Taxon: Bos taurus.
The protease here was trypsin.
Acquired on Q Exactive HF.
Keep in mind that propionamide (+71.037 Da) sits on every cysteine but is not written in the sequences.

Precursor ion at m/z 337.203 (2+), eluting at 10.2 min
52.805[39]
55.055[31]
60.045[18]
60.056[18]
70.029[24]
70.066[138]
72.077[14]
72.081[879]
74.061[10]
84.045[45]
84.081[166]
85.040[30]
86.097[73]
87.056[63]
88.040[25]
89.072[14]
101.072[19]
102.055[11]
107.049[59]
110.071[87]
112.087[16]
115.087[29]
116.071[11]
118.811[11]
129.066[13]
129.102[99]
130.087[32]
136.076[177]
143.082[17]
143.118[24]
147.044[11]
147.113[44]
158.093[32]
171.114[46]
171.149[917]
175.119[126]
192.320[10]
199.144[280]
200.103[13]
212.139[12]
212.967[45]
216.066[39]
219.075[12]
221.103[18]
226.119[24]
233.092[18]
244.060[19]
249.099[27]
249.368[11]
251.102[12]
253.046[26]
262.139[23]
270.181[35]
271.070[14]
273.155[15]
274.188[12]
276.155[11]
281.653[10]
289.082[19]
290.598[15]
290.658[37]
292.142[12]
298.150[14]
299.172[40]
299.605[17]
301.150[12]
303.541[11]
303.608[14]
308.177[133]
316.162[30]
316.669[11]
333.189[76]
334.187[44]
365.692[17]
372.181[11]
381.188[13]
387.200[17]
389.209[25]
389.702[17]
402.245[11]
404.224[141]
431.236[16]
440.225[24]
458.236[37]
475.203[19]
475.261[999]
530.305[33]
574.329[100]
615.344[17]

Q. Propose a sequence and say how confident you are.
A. VVAAGTR (0.95)

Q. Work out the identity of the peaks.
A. 72.08 [Imm-V]; 74.06 [Imm-T]; 101.07 [internal AG-CO]; 112.09 [Imm-R-NH3]; 115.09 [internal AA-CO]; 129.07 [internal AG]; 143.08 [internal AA]; 143.12 [internal VA-CO]; 158.09 [y1-NH3]; 171.11 [internal VA]; 171.15 [a2]; 175.12 [y1]; 199.14 [b2]; 200.10 [internal AAG]; 270.18 [b3]; 299.17 [internal VAAG]; 301.15 [internal AAGT]; 316.16 [y3-NH3]; 333.19 [y3]; 387.20 [y4-NH3]; 404.22 [y4]; 458.24 [y5-NH3]; 475.26 [y5]; 574.33 [y6]

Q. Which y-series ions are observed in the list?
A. y1, y3, y4, y5 and y6.

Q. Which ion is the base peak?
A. m/z 475.261 represents y5, namely the last 5 residues (AAGTR), charge 1+.

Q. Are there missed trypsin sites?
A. Zero.